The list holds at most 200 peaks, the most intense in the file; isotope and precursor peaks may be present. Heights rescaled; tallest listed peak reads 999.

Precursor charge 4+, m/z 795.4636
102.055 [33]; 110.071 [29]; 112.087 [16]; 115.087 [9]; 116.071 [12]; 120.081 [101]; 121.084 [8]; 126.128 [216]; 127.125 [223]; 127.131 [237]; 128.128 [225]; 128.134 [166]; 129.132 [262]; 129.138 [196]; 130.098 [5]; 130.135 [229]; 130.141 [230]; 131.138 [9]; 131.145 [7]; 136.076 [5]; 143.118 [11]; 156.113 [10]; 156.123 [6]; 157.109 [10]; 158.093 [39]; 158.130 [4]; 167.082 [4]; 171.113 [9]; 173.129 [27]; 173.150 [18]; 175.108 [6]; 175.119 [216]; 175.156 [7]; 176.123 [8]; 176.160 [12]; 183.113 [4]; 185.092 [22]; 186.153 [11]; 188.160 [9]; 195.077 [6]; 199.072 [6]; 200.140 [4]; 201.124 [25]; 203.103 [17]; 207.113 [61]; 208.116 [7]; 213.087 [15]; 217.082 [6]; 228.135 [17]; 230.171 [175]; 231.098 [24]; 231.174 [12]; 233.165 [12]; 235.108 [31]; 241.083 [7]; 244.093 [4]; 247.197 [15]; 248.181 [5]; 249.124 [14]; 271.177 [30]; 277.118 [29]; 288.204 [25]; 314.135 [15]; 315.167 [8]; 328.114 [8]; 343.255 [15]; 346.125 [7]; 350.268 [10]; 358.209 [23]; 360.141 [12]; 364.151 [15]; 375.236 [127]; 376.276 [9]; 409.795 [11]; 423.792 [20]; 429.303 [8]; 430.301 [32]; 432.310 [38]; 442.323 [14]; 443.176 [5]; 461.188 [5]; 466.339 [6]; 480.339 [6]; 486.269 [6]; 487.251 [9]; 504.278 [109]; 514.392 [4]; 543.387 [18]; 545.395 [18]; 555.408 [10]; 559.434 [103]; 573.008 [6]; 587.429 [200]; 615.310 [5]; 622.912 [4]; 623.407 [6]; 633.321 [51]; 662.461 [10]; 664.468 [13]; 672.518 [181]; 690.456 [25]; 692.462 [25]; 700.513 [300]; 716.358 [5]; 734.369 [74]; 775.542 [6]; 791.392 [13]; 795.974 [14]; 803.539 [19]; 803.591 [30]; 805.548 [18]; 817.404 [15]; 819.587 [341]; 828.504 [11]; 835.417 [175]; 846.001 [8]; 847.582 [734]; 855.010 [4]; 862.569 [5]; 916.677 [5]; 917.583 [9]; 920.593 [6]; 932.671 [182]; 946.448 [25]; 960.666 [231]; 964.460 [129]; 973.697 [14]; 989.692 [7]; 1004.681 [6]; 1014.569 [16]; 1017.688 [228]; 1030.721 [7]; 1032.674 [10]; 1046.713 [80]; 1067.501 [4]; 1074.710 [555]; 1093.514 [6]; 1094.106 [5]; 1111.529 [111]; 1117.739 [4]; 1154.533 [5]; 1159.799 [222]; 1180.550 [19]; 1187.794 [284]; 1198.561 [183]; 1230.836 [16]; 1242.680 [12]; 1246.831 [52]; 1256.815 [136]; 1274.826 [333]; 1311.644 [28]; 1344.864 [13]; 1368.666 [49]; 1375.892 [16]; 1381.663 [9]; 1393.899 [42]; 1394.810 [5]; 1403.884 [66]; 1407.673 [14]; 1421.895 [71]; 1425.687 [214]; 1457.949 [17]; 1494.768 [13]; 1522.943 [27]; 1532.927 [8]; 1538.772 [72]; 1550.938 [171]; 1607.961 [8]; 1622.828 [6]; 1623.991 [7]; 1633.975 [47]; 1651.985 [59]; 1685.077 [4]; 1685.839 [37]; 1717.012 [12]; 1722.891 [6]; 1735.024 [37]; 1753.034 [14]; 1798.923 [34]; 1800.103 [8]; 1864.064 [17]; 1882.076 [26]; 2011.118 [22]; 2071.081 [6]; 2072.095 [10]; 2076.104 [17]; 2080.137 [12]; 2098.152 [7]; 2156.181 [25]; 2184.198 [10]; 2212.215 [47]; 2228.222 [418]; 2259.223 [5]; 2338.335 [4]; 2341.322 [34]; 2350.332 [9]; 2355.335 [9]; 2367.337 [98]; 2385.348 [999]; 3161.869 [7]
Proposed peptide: (tmt)-IVITGDADIDHDQVLVQAIK(tmt)EAK(tmt)
Confidence: highly likely
Modifications: a TMT 6/10/11-plex tag on the N-terminus, a TMT 6/10/11-plex tag on K20 and a TMT 6/10/11-plex tag on K23
Monoisotopic mass: 3177.8218 Da
Precursor mass error: +1.1 ppm
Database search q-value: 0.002
From protein: Protein 4.1 (EPB41, P11171)
Residues: 820-842
Measured neutral mass: 3177.825 Da
Stretches of unproven order: T4-D6, A7-D8, I9-D10, A18-A22
Interpreted peaks:
2228.22 → b19-H2O
129.13 → tag reporter
127.13 → tag reporter
130.14 → tag reporter
130.14 → tag reporter
128.13 → tag reporter
127.13 → tag reporter
126.13 → tag reporter
129.14 → tag reporter
230.17 → intact tag
128.13 → tag reporter
102.06 → imm. E
110.07 → imm. H
1457.95 → y9
1014.57 → b8
343.26 → b1
442.32 → b2
1344.86 → y8
1494.77 → b12
231.17 → intact tag 13C
1242.68 → b10
828.50 → b6
555.41 → b3
376.28 → y1
131.14 → tag reporter
1800.10 → y12
429.30 → y2-H2O
131.15 → tag reporter
623.41 → y7 2+
1622.83 → b13
1685.08 → y11
1117.74 → y6

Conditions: Sample origin: Homo sapiens. Recorded for this sample: strain: iPSC line with NKX2-1 GFP and SFTPC tdTomato reporters; material: iPSC-derived alveolar epithelial type 2 cells; genotype: doxycycline-inducible KRAS G12D in AAVS1; extract: whole proteome; tmt mix: doxycycline vs vehicle. The protease here was trypsin. Acquired on Q Exactive HF-X. Note that fragments of known charge are reported as if singly charged.